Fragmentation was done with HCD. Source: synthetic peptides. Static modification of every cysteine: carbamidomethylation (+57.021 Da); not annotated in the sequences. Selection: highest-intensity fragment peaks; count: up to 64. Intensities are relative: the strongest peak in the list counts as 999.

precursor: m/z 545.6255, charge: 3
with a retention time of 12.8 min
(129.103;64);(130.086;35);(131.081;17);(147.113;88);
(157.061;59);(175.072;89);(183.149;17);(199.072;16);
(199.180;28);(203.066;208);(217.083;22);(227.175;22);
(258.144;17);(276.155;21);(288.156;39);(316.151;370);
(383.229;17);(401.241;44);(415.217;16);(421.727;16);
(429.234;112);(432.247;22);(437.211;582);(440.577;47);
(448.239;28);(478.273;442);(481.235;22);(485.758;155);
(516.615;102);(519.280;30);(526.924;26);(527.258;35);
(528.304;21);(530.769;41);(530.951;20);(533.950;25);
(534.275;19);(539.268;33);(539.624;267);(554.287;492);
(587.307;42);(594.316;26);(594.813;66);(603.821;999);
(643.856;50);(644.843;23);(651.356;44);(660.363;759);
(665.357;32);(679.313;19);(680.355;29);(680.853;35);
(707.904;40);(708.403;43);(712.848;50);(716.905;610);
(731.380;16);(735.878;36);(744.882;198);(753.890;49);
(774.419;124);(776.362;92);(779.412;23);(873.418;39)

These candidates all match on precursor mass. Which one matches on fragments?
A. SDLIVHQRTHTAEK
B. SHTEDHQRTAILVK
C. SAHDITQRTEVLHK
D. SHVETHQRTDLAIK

SDLIVHQRTHTAEK, labeled A.

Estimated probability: 0.99
Peak annotations: y1-H2O at 129.103; y1-NH3 at 130.086; y1 at 147.113; a2 at 175.072; internal-LI-CO at 199.180; b2 at 203.066; internal-LI at 227.175; y2-H2O at 258.144; y2 at 276.155; a3 at 288.156; b3 at 316.151; a4 at 401.241; y7++ at 421.727; b4 at 429.234; y11+++ at 440.577; y4 at 448.239; y12+++ at 478.273; y8++ at 485.758; y13+++ at 516.615; b5 at 528.304; prec-H2O+++ at 539.624; y9++ at 554.287; b10++ at 594.316; y10-H2O++ at 594.813; y10++ at 603.821; b11++ at 644.843; y11-H2O++ at 651.356; y11++ at 660.363; b6 at 665.357; b12++ at 680.355; b12++ M+1 at 680.853; y12-H2O++ at 707.904; y12-H2O++ M+1 at 708.403; y12++ at 716.905; b13-H2O++ at 735.878; b13++ at 744.882; y13++ at 774.419